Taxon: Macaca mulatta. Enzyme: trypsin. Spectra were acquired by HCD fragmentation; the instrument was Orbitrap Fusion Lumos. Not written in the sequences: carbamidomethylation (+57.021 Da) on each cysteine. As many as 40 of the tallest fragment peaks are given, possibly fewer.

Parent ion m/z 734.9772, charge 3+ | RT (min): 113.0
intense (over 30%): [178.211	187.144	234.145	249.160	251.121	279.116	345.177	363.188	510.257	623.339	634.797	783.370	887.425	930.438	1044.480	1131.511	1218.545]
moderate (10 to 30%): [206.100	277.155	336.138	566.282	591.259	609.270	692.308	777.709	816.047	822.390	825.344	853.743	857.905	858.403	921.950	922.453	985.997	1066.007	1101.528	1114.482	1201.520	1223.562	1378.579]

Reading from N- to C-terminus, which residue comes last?
Lysine (K).

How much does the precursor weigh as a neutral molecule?
Result 2201.910 Da; calc: (m/z − 1.00728) × 3.

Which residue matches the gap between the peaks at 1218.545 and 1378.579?
For a gap of 160.034, the match is cysteine (C) with carbamidomethylation, with residue mass 160.031.

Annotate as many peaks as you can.
234.145 (y2); 363.188 (y3); 510.257 (y4); 623.339 (y5); 783.370 (y6); 930.438 (y7); 1044.480 (y8); 1131.511 (y9); 1218.545 (y10); 1378.579 (y11); 279.116 (b2); 336.138 (b3); 609.270 (b6); 825.344 (b8); 345.177 (y3-H2O); 1114.482 (y9-NH3); 1201.520 (y10-NH3); 591.259 (b6-H2O); 692.308 (b7-H2O); 251.121 (a2)

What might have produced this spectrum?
{"MFGSSVTDCSSNFCLFESK": "99%"}

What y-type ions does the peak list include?
y2, y3, y4, y5, y6, y7, y8, y9, y10 and y11.

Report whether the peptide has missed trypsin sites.
Zero missed sites.